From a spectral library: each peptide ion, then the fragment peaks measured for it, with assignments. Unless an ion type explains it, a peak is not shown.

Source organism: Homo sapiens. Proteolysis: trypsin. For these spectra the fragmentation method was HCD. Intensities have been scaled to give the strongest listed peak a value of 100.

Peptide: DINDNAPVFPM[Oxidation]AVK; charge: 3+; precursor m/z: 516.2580
1. 120.081 | 55% <imm F>
2. 147.114 | 5% <y1>
3. 169.134 | 11% <int PV-CO>
4. 197.129 | 9% <int PV>
5. 201.124 | 91% <a2>
6. 229.118 | 22% <b2>
7. 230.078 | 16% <int ND>
8. 245.097 | 2% <int PM[Oxidation]>
9. 281.157 | 18% <y5^2+>
10. 301.112 | 3% <int DNA>
11. 316.131 | 3% <int PM[Oxidation]A>
12. 317.220 | 2% <y3>
13. 343.162 | 2% <b3>
14. 344.121 | 18% <int NDN>
15. 354.692 | 24% <y6^2+>
16. 415.158 | 22% <int NDNA>
17. 415.203 | 5% <int PM[Oxidation]AV>
18. 420.754 | 2% <y8-CH4SO^2+>
19. 452.753 | 56% <y8^2+>
20. 458.190 | 6% <b4>
21. 463.203 | 2% <int FPM[Oxidation]A>
22. 488.273 | 3% <y9^2+>
23. 497.310 | 21% <y5-CH4SO>
24. 555.208 | 3% <b5-NH3>
25. 561.308 | 100% <y5>
26. 572.233 | 19% <b5>
27. 625.259 | 3% <b6-H2O>
28. 626.243 | 19% <b6-NH3>
29. 643.270 | 66% <b6>
30. 644.380 | 11% <y6-CH4SO>
31. 708.377 | 68% <y6>
32. 723.295 | 6% <b7-NH3>
33. 740.328 | 7% <b7>
34. 743.448 | 5% <y7-CH4SO>
35. 807.450 | 21% <y7>
36. 822.363 | 13% <b8-NH3>
37. 904.499 | 69% <y8>
38. 975.535 | 5% <y9>
Probability correct: 99%

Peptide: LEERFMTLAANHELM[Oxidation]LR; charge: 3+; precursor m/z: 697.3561
1. 110.072 | 30% <imm H>
2. 175.119 | 16% <y1>
3. 215.140 | 9% <a2>
4. 243.135 | 9% <b2>
5. 288.203 | 6% <y2>
6. 375.717 | 20% <y6-CH4SO^2+>
7. 407.716 | 35% <y6^2+>
8. 432.741 | 7% <y7-CH4SO^2+>
9. 464.739 | 8% <y7^2+>
10. 465.237 | 8% <y7^2+ 13C>
11. 484.325 | 21% <y4-CH4SO>
12. 491.739 | 5% <y8-NH3^2+>
13. 500.259 | 15% <y8^2+>
14. 535.778 | 6% <y9^2+>
15. 548.324 | 26% <y4>
16. 613.371 | 33% <y5-CH4SO>
17. 616.648 | 16% <y15^3+>
18. 616.982 | 23% <y15^3+ 13C>
19. 676.023 | 100% <prec-CH4SO^3+>
20. 691.347 | 8% <prec-H2O^3+>
21. 691.683 | 81% <prec-NH3^3+>
22. 707.350 | 9% <b12^2+>
23. 750.426 | 25% <y6-CH4SO>
24. 814.428 | 27% <y6>
25. 851.421 | 17% <y14-NH3^2+>
26. 864.468 | 21% <y7-CH4SO>
27. 889.426 | 16% <b7-H2O>
28. 907.448 | 28% <b7>
29. 928.473 | 17% <y7>
30. 935.505 | 8% <y8-CH4SO>
31. 992.524 | 8% <a8>
32. 999.511 | 16% <y8>
33. 1020.522 | 23% <b8>
34. 1091.573 | 28% <b9>
35. 1134.607 | 7% <a10>
36. 1162.592 | 24% <b10>
37. 1276.635 | 48% <b11>
Probability correct: 99%

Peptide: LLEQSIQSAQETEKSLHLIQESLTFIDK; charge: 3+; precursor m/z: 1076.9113
1. 120.080 | 25% <imm F>
2. 129.101 | 44% <y1-H2O>
3. 147.112 | 24% <y1>
4. 199.179 | 100% <a2>
5. 215.137 | 13% <int LT>
6. 216.097 | 14% <int QS>
7. 227.174 | 64% <b2>
8. 240.096 | 20% <int EQ-H2O>
9. 242.149 | 24% <int IQ>
10. 243.133 | 20% <int LE>
11. 258.107 | 34% <int EQ>
12. 262.138 | 52% <y2>
13. 327.128 | 32% <int EQS-H2O>
14. 329.181 | 21% <int QSI>
15. 345.139 | 13% <int EQS>
16. 356.215 | 27% <b3>
17. 371.191 | 24% <int LEQ>
18. 375.221 | 27% <y3>
19. 458.222 | 17% <int LEQS>
20. 484.274 | 13% <b4>
21. 522.288 | 39% <y4>
22. 553.295 | 29% <b5-H2O>
23. 571.304 | 28% <b5>
24. 623.335 | 31% <y5>
25. 823.450 | 25% <y7>
26. 952.499 | 16% <y8>
27. 1001.533 | 13% <y17^2+>
28. 1063.532 | 18% <y9-NH3>
29. 1066.070 | 15% <y18^2+>
30. 1080.552 | 31% <y9>
31. 1165.608 | 30% <y20^2+>
32. 1193.635 | 38% <y10>
33. 1209.124 | 58% <y21^2+>
34. 1264.155 | 17% <y22-H2O^2+>
35. 1264.644 | 37% <y22-NH3^2+>
36. 1273.155 | 32% <y22^2+>
37. 1306.708 | 26% <y11>
38. 1329.695 | 31% <y23^2+>
39. 1373.217 | 44% <y24^2+>
40. 1428.739 | 17% <y25-NH3^2+>
41. 1443.774 | 30% <y12>
42. 1643.890 | 21% <y14>
43. 1922.980 | 14% <b17>
Probability correct: 99%

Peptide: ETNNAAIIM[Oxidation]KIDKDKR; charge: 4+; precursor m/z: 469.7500
1. 102.055 | 16% <a1>
2. 158.092 | 15% <y1-NH3>
3. 175.119 | 100% <y1>
4. 213.087 | 8% <b2-H2O>
5. 303.213 | 100% <y2>
6. 493.294 | 8% <y8-CH4SO^2+>
7. 525.289 | 17% <y8^2+>
8. 546.338 | 7% <y4>
9. 549.832 | 8% <y9-CH4SO^2+>
10. 581.833 | 29% <y9^2+>
11. 638.373 | 8% <y10^2+>
12. 661.359 | 20% <y5>
13. 774.446 | 21% <y6>
14. 902.535 | 8% <y7>
Probability correct: 90%